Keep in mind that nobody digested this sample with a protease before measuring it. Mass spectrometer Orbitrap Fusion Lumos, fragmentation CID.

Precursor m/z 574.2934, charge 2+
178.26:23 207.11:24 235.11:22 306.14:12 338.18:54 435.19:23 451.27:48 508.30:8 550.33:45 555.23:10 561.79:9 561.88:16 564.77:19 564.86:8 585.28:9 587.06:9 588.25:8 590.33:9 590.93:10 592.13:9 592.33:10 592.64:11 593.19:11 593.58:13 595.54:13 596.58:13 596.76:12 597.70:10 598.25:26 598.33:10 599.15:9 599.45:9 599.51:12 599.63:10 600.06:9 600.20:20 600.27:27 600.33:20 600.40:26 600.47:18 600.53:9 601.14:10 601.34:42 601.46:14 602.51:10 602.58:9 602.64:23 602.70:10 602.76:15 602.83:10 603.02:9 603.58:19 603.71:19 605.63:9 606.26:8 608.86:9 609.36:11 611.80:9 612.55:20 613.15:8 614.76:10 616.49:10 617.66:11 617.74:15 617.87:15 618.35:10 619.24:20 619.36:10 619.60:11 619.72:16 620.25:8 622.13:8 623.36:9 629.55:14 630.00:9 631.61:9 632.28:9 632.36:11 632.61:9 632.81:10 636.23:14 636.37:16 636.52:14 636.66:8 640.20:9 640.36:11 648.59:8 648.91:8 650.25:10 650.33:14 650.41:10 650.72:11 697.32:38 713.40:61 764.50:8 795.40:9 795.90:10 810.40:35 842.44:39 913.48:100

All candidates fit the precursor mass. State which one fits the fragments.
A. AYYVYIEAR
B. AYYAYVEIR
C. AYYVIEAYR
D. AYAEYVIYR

D: AYAEYVIYR. Tally of matched b and y ions: 2 for A, 3 for B, 4 for C and 12 for D.

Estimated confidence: 99%
Fragment ions:
m/z 913.48: y7
m/z 713.40: y5
m/z 338.18: y2
m/z 451.27: y3
m/z 550.33: y4
m/z 842.44: y6
m/z 697.32: b6
m/z 810.40: b7
m/z 598.25: b5
m/z 207.11: a2
m/z 435.19: b4
m/z 235.11: b2
m/z 306.14: b3